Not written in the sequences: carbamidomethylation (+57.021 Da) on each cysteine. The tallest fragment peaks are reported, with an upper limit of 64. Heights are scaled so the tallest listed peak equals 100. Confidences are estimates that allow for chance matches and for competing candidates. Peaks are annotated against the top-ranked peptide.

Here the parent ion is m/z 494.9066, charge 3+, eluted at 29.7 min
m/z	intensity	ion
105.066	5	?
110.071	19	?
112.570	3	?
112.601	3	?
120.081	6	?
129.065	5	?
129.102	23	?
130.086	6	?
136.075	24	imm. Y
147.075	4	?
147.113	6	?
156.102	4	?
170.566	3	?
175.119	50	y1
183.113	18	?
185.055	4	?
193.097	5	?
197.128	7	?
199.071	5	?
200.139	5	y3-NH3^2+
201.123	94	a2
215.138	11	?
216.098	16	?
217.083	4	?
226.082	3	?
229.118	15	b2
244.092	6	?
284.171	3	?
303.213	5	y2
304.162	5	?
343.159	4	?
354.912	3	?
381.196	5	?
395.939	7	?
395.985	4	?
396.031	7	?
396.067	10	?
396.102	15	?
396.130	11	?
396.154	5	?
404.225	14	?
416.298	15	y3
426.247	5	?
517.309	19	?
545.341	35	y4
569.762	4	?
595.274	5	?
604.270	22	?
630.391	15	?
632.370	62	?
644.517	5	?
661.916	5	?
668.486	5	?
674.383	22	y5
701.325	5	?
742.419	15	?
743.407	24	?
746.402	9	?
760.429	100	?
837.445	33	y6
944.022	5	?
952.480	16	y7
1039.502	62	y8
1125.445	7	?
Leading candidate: LDSQSDYEEIKR
Confidence: 0.99
Elemental formula: C62H99N17O25 | Monoisotopic mass: 1481.6998 Da | Mass error: -1.2 ppm | Intensity explained: 40% | Source protein: Protein CASP (A0A3Q0KFQ7) | Residues: 346-357 | Observed mass: 1481.698 Da | Residues whose order the peaks leave open: L1-D2, S3-Q4

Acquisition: The biological source of the sample is Schistosoma mansoni. The sample: material: esophageal fragment of adult worm; time: adult, 45 days after mouse infection. Protease used: trypsin. The data come from Q Exactive HF.